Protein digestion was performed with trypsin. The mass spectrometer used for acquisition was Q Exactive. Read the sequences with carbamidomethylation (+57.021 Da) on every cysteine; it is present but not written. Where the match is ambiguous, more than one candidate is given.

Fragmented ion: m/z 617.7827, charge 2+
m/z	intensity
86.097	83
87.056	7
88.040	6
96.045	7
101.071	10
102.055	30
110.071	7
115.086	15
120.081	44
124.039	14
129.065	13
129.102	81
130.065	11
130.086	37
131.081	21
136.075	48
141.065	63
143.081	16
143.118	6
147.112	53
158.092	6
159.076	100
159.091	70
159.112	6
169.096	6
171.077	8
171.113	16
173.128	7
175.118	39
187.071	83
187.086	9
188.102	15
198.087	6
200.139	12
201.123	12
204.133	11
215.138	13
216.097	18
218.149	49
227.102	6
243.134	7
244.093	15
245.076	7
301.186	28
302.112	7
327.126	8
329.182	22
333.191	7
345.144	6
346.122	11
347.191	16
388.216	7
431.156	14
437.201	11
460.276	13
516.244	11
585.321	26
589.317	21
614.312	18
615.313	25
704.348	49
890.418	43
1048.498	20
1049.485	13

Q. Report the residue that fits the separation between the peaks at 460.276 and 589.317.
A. The separation is 129.041, consistent with glutamate (E) at residue mass 129.043.

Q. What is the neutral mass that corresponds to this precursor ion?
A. 1233.551 Da, found by subtracting 1.00728 from the m/z and multiplying the difference by 2.

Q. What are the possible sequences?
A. GEGTWDEIEAK
Certainty: 0.99

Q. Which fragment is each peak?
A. 159.076 (a2), 86.097 (immonium L/I), 187.071 (b2), 129.102 (y1-H2O), 159.091 (immonium W), 147.112 (y1), 704.348 (y6), 218.149 (y2), 890.418 (y7), 130.086 (y1-NH3), 102.055 (immonium E), 329.182 (y3-H2O), 589.317 (y5), 1048.498 (y9), 216.097 (a3), 347.191 (y3), 244.093 (b3), 431.156 (WDE internal), 460.276 (y4), 215.138 (EI-CO internal), 200.139 (y2-H2O), 201.123 (y2-NH3), 437.201 (y7-NH3++), 327.126 (b4-H2O), 245.076 (DE internal), 302.112 (WD internal), 243.134 (EI internal), 88.040 (immonium D), 345.144 (b4)

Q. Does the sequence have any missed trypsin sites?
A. Zero.

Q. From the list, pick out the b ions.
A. b2, b3 and b4.

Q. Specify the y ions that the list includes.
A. y1, y2, y3, y4, y5, y6, y7 and y9.